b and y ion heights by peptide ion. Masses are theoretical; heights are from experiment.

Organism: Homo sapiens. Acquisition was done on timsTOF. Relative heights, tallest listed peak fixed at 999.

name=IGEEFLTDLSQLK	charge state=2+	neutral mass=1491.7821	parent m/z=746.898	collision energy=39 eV
mz | Relative intensity | Ion
260.197 | 483 | y2
300.155 | 715 | b3
388.255 | 622 | y3
429.198 | 715 | b4
475.287 | 311 | y4
576.266 | 516 | b5
588.372 | 463 | y5
689.350 | 251 | b6
703.398 | 251 | y6
804.446 | 992 | y7
905.425 | 225 | b8
917.530 | 999 | y8
1064.599 | 516 | y9
1193.641 | 185 | y10
1322.684 | 582 | y11

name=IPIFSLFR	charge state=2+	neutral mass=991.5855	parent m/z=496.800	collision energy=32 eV
mz | Relative intensity | Ion
211.144 | 999 | b2
324.228 | 431 | b3
669.372 | 663 | y5
782.456 | 679 | y6
879.509 | 208 | y7

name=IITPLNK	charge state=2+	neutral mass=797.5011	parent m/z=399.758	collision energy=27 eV
mz | Relative intensity | Ion
227.175 | 112 | b2
261.156 | 185 | y2
374.240 | 57 | y3
471.293 | 999 | y4
572.340 | 308 | y5
652.403 | 91 | b6
685.424 | 174 | y6

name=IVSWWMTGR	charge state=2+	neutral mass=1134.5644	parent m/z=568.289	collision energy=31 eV
mz | Relative intensity | Ion
300.192 | 350 | b3
464.229 | 824 | y4
650.308 | 631 | y5
836.387 | 263 | y6
923.419 | 999 | y7
1022.488 | 666 | y8

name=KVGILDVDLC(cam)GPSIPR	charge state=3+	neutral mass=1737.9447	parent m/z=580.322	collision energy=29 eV
mz | Relative intensity | Ion
285.174 | 609 | y5 2+
313.685 | 999 | y6 2+
398.276 | 528 | b4
472.288 | 682 | y4
569.341 | 877 | y5
626.362 | 999 | y6
626.387 | 837 | b6
725.456 | 414 | b7
786.393 | 926 | y7
840.483 | 560 | b8
899.477 | 601 | y8
953.567 | 292 | b9
1014.504 | 227 | y9
1113.597 | 349 | b10
1170.619 | 512 | b11

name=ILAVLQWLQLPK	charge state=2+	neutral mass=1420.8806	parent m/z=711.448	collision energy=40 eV
mz | Relative intensity | Ion
357.250 | 999 | y3
485.308 | 583 | y4
784.472 | 139 | y6
912.530 | 139 | y7
1025.614 | 694 | y8

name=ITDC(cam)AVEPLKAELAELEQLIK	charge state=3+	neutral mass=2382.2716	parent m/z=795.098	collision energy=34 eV
mz | Relative intensity | Ion
472.277 | 322 | y8 2+
490.197 | 368 | b4
630.382 | 552 | y5
720.874 | 664 | b13 2+
743.466 | 210 | y6
789.345 | 158 | b7
797.974 | 999 | y14 2+
862.496 | 59 | y15 2+
912.030 | 296 | y16 2+
943.546 | 342 | y8
947.548 | 184 | y17 2+
1006.006 | 585 | b18 2+
1027.564 | 315 | y18 2+
1056.630 | 394 | y9
1085.077 | 335 | y19 2+
1256.710 | 368 | y11

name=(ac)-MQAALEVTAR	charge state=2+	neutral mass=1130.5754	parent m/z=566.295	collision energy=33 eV
mz | Relative intensity | Ion
302.117 | 999 | b2
347.204 | 572 | y3
373.154 | 532 | b3
446.272 | 743 | y4
575.315 | 473 | y5
688.399 | 644 | y6
759.436 | 592 | y7
830.473 | 841 | y8
958.532 | 453 | y9

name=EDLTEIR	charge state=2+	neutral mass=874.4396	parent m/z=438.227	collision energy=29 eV
mz | Relative intensity | Ion
245.077 | 239 | b2
288.203 | 186 | y2
417.246 | 307 | y3
518.293 | 999 | y4
631.377 | 468 | y5
746.404 | 111 | y6

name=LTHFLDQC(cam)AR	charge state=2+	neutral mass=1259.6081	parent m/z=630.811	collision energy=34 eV
mz | Relative intensity | Ion
352.198 | 561 | b3
499.266 | 533 | b4
534.245 | 790 | y4
612.350 | 999 | b5
649.272 | 828 | y5
762.356 | 638 | y6
909.425 | 609 | y7
1046.484 | 285 | y8
1147.531 | 380 | y9